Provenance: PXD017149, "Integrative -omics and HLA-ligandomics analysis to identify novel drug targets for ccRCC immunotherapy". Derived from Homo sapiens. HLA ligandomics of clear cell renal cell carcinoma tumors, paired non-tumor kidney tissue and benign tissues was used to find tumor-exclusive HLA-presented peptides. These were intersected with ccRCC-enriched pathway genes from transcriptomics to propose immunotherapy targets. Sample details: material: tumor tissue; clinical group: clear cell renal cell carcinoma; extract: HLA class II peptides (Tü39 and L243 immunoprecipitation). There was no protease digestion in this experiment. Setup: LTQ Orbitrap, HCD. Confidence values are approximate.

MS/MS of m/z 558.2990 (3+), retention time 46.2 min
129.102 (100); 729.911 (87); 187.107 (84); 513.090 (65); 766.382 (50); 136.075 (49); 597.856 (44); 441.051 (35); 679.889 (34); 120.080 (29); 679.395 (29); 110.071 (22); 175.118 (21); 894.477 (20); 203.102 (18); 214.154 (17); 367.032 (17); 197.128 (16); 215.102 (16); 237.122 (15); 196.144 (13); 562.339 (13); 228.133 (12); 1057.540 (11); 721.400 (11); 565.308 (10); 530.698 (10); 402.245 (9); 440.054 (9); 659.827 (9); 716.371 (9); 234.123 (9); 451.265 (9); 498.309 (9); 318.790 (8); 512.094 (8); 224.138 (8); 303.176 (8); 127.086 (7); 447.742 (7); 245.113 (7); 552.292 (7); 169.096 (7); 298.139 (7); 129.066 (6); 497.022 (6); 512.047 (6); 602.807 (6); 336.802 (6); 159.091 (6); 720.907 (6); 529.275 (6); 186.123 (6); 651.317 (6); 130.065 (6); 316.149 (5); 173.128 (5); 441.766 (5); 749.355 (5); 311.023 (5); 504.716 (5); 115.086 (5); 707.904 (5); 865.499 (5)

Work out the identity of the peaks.
175.118 (y1), 303.176 (y2), 402.245 (y3), 565.308 (y4), 766.382 (y6), 894.477 (y7), 447.742 (y7 2+), 1057.540 (y8), 529.275 (y8 2+), 602.807 (y9 2+), 659.827 (y10 2+), 716.371 (y11 2+), 749.355 (y6-NH3), 651.317 (y10-NH3 2+), 224.138 (b2-H2O), 451.265 (b4-H2O), 214.154 (a2), 552.292 (p-H2O 3+), 120.080 (immonium F), 136.075 (immonium Y)

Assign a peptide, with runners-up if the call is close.
QIINFYKSNYVQR - firm, 99%

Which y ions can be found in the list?
y1, y2, y3, y4, y6, y7, y8, y9, y10 and y11.

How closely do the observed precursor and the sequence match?
Calculated m/z: 558.2984; error: +1.1 ppm.

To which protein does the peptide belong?
Dedicator of cytokinesis protein 2 (DOCK2, Q92608), residues 1429 to 1441.

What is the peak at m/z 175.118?
Ion: y1. m/z: 175.118. Corresponds to the last residue (R), charge 1+.